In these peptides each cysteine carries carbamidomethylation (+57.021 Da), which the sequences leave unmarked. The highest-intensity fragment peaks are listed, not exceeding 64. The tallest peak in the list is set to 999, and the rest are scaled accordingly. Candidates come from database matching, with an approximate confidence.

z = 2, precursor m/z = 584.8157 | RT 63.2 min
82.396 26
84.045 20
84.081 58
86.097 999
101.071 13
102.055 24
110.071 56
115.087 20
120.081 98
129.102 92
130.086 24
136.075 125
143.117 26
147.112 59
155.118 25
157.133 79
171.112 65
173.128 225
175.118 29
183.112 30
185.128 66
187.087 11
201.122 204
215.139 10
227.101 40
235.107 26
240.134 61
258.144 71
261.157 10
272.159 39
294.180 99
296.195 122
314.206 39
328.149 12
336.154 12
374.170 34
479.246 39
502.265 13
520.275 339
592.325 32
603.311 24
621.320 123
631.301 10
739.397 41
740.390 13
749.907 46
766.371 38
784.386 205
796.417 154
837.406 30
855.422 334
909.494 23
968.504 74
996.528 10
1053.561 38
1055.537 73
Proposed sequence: LSIAYTPEFK
P(correct): 99%
Next best: none close
Explained intensity: 82%
Bond coverage: 8 of 9
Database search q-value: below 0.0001
From protein: Uncharacterized protein (A0A7M7Q3P4)
Location: 1140-1149
Species: Nasonia vitripennis
Measured neutral mass: 1167.617 Da
Order taken from the database: P7-E8
Peak labels: y1 at 147.112, y2 at 294.180, y4 at 520.275, y5 at 621.320, y6 at 784.386, y7 at 855.422, y8 at 968.504, y9 at 1055.537, b2 at 201.122, b3 at 314.206, y1-18 at 129.102, y1-17 at 130.086, y4-18 at 502.265, y5-18 at 603.311, y6-18 at 766.371, y7-18 at 837.406, b2-18 at 183.112, b3-18 at 296.195, a2 at 173.128, internal IA-28 at 157.133, internal IA at 185.128, internal PE at 227.101, internal AY at 235.107, internal SIA at 272.159, internal TPE at 328.149, internal AYT at 336.154, internal PEF at 374.170, Imm-E-18 at 84.045, Imm-K-17 at 84.081, Imm-L/I at 86.097, Imm-E at 102.055, Imm-F at 120.081, Imm-Y at 136.075

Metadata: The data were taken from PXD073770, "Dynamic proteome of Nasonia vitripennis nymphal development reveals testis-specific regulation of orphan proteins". The sample was sourced from Nasonia vitripennis. Protein cleavage by trypsin. Data acquired on Q Exactive HF.